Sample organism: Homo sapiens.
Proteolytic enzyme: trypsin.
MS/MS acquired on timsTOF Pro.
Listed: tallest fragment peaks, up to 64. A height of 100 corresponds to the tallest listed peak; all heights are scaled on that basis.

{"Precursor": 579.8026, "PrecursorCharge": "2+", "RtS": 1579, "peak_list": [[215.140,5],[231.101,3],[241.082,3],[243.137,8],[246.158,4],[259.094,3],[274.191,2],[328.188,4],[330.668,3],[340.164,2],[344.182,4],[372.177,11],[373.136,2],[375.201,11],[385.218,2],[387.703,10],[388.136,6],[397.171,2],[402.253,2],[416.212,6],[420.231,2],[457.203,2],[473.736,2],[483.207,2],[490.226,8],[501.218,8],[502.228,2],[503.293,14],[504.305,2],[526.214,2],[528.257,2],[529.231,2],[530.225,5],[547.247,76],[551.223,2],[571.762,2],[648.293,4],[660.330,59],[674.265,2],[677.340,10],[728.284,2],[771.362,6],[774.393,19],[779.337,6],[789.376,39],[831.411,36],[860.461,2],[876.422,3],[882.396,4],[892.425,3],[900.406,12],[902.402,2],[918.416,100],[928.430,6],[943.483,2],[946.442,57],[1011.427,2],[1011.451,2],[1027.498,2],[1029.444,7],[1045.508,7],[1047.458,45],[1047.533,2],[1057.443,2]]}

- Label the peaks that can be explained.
  - y2 +VR, 274.191
- y3 +Q, 402.253
- y4 +T, 503.293
- y5 +C[+71.0371], 677.340
- y6 +P, 774.393
- y6²⁺, 387.703
- y7 +G, 831.411
- y7²⁺, 416.212
- y8 +D, 946.442
- y9 +V, 1045.508
- b3 +LVD, 328.188
- y3-NH3, 385.218
- y8-H2O, 928.430
- y9-H2O, 1027.498

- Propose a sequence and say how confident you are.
  LVDGPC[+71.0371]TQVR
Certainty: 99%
Also possible: none close